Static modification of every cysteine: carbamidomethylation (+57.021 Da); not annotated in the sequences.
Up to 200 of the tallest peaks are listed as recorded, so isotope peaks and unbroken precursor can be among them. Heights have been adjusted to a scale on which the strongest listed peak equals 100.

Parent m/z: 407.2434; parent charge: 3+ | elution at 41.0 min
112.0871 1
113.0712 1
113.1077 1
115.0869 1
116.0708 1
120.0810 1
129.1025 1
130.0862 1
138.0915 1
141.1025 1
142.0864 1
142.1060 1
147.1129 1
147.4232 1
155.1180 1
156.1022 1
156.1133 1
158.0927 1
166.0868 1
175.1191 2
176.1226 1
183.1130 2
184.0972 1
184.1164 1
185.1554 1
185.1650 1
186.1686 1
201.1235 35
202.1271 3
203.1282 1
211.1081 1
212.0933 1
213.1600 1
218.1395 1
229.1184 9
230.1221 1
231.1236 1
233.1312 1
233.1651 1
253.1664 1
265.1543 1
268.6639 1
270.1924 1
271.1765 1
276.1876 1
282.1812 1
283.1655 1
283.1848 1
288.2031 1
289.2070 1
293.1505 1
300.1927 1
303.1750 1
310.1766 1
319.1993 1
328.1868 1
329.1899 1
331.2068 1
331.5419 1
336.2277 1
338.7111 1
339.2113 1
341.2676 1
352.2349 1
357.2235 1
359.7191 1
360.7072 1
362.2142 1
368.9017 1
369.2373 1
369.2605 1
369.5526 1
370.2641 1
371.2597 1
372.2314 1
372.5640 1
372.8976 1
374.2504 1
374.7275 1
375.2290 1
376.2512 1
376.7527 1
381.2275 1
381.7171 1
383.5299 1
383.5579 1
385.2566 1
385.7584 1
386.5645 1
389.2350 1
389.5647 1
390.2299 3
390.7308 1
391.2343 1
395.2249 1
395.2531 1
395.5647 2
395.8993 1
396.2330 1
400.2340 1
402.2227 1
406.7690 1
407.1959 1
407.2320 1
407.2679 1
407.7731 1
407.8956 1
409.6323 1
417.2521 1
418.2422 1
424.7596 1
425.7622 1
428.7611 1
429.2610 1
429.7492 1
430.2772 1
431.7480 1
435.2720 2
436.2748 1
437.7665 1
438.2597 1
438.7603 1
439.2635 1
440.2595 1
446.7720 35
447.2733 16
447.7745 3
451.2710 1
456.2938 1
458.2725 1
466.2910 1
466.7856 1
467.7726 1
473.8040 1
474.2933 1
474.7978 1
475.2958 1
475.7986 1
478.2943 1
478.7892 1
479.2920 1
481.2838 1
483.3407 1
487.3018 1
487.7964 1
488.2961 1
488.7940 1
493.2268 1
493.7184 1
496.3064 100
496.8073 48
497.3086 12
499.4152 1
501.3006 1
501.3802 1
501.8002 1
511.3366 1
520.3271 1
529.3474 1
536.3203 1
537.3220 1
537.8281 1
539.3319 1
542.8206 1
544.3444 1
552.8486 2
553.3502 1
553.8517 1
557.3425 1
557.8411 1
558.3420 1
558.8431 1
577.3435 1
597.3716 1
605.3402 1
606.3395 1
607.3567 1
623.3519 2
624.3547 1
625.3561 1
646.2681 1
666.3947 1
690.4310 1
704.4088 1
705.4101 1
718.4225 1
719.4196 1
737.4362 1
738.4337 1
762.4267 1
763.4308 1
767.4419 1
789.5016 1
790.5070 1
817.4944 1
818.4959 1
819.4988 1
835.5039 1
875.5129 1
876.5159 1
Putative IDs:
  DLVLRSTFLR: 99%
Modifications: none | Explained intensity: 91%
Identified fragments: 175.1191 [y1] | 288.2031 [y2] | 435.2720 [y3] | 218.1395 [y3++] | 536.3203 [y4] | 268.6639 [y4++] | 623.3519 [y5] | 390.2299 [y6++] | 446.7720 [y7++] | 496.3064 [y8++] | 331.2068 [y8+++] | 552.8486 [y9++] | 368.9017 [y9+++] | 229.1184 [b2] | 328.1868 [b3] | 597.3716 [b5] | 158.0927 [y1-NH3] | 270.1924 [y2-H2O] | 271.1765 [y2-NH3] | 418.2422 [y3-NH3] | 605.3402 [y5-H2O] | 303.1750 [y5-H2O++] | 762.4267 [y6-NH3] | 381.2275 [y6-H2O++] | 381.7171 [y6-NH3++] | 875.5129 [y7-NH3] | 437.7665 [y7-H2O++] | 438.2597 [y7-NH3++] | 487.3018 [y8-H2O++] | 487.7964 [y8-NH3++] | 211.1081 [b2-H2O] | 310.1766 [b3-H2O] | 666.3947 [b6-H2O] | 767.4419 [b7-H2O] | 201.1235 [a2] | 300.1927 [a3] | 185.1650 [LV-CO internal] | 213.1600 [LV internal] | 339.2113 [LRS-H2O internal] | 357.2235 [LRS internal] | 369.2605 [VLR internal] | 456.2938 [VLRS internal] | 458.2725 [LRST internal] | 112.0871 [imm(R-NH3)] | 120.0810 [imm(F)] | 176.1226 [y1 M+1] | 186.1686 [LV-CO internal M+1] | 202.1271 [a2 M+1] | 203.1282 [a2 M+2] | 230.1221 [b2 M+1] | 231.1236 [b2 M+2] | 289.2070 [y2 M+1] | 329.1899 [b3 M+1] | 331.5419 [y8+++ M+1] | 369.2373 [y9+++ M+1] | 370.2641 [VLR internal M+1] | 390.7308 [y6++ M+1] | 391.2343 [y6++ M+2] | 436.2748 [y3 M+1] | 438.7603 [y7-NH3++ M+1] | 439.2635 [y7-NH3++ M+2] | 447.2733 [y7++ M+1] | 447.7745 [y7++ M+2] | 488.2961 [y8-NH3++ M+1] | 488.7940 [y8-NH3++ M+2] | 496.8073 [y8++ M+1] | 497.3086 [y8++ M+2] | 537.3220 [y4 M+1] | 553.3502 [y9++ M+1] | 553.8517 [y9++ M+2] | 606.3395 [y5-H2O M+1] | 624.3547 [y5 M+1] | 625.3561 [y5 M+2] | 763.4308 [y6-NH3 M+1] | 876.5159 [y7-NH3 M+1]

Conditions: Sample conditions: run type: standard. Fragmentation method: HCD. The peptides are synthetic standards.